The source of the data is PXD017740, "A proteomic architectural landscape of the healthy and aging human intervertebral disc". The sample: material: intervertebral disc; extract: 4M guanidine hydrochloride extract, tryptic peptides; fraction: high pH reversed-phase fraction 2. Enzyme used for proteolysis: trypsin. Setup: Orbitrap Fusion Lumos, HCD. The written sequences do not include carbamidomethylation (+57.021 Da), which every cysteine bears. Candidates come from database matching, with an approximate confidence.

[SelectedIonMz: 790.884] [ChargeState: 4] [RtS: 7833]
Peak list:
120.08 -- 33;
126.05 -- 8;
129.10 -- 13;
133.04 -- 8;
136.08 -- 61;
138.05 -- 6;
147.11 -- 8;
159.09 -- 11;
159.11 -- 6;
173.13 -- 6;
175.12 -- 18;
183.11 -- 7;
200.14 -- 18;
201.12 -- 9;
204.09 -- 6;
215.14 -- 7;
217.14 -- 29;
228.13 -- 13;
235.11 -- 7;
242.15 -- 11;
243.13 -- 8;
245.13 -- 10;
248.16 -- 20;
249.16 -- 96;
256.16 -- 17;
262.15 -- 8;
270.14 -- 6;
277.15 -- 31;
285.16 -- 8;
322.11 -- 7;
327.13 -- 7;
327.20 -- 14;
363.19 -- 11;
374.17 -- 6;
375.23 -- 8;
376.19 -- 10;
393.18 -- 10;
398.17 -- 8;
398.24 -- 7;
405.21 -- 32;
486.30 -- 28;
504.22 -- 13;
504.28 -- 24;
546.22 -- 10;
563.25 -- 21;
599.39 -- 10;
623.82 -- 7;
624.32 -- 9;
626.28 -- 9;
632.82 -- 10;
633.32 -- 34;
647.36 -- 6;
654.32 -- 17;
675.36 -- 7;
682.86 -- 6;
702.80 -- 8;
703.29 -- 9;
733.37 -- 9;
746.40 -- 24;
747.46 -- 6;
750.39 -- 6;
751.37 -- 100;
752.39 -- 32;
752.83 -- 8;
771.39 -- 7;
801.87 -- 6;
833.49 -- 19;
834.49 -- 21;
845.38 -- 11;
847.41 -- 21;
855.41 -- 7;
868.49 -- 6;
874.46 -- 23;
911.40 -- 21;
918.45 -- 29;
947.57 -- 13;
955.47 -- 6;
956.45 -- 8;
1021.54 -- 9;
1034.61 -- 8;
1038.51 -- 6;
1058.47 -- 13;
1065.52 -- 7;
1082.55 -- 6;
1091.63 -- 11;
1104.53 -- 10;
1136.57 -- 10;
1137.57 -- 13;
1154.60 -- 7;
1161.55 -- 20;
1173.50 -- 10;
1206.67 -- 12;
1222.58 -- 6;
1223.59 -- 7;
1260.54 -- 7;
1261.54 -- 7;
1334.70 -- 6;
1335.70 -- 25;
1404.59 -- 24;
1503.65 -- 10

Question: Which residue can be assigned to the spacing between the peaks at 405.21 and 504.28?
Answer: With a residue mass of 99.07, valine (V) matches the gap of 99.07.

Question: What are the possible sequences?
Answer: YIQVVYLHNNNISVVGSSDFCPPGHN[Deamidated]TK, 98%

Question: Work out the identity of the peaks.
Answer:
m/z 120.08: imm(F)
m/z 129.10: y1-18
m/z 133.04: imm(C(cam))
m/z 136.08: imm(Y)
m/z 147.11: y1
m/z 248.16: y2
m/z 249.16: a2
m/z 256.16: VVG internal
m/z 277.15: b2
m/z 327.20: QVV internal
m/z 363.19: y3
m/z 376.19: y7(2+)
m/z 405.21: b3
m/z 504.22: PPGHN[Deamidated] internal
m/z 504.28: b4
m/z 654.32: y6
m/z 702.80: y13(2+)
m/z 703.29: y13(2+) iso1
m/z 733.37: y7-18
m/z 751.37: y7
m/z 771.39: b13-17(2+)
m/z 801.87: y15(2+)
m/z 845.38: y16(2+)
m/z 911.40: y8
m/z 1058.47: y9
m/z 1173.50: y10
m/z 1260.54: y11
m/z 1261.54: y11 iso1
m/z 1404.59: y13
m/z 1503.65: y14